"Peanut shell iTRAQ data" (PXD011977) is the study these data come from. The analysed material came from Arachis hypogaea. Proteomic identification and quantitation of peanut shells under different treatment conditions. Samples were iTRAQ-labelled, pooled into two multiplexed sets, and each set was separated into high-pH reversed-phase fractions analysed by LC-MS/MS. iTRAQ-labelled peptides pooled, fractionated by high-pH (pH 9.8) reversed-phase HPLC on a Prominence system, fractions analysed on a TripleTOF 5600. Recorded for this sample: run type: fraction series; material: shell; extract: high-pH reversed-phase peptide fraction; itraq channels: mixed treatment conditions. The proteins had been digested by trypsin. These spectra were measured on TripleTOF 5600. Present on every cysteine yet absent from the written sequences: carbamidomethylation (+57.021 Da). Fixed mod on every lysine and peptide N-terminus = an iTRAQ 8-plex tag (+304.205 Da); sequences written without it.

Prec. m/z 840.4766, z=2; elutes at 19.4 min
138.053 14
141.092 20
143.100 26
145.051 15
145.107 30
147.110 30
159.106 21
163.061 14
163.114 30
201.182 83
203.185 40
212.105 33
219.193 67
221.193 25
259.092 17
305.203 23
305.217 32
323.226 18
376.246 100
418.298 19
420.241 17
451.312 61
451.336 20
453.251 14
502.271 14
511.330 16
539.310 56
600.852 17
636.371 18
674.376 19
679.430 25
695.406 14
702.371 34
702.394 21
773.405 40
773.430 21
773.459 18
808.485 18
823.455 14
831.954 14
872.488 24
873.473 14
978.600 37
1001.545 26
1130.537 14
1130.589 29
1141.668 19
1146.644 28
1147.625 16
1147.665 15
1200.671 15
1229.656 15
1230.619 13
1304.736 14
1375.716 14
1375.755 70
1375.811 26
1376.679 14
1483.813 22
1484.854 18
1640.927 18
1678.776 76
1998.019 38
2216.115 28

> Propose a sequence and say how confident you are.
AYYAVEEVK, almost certain

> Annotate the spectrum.
376.246	b(1)
451.312	y(1)
539.310	b(2)
773.405	b(4)
702.371	b(3)
1130.589	b(7)
679.430	y(3)
872.488	b(5)
674.376	a(3)
808.485	y(4)
1229.656	b(8)
831.954	prec-NH3 2+

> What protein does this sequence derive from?
MPN domain-containing protein (Ahy_A07g031978, A0A445C5K9), residues 207 to 215 (not unique: other genes encoding it, 3).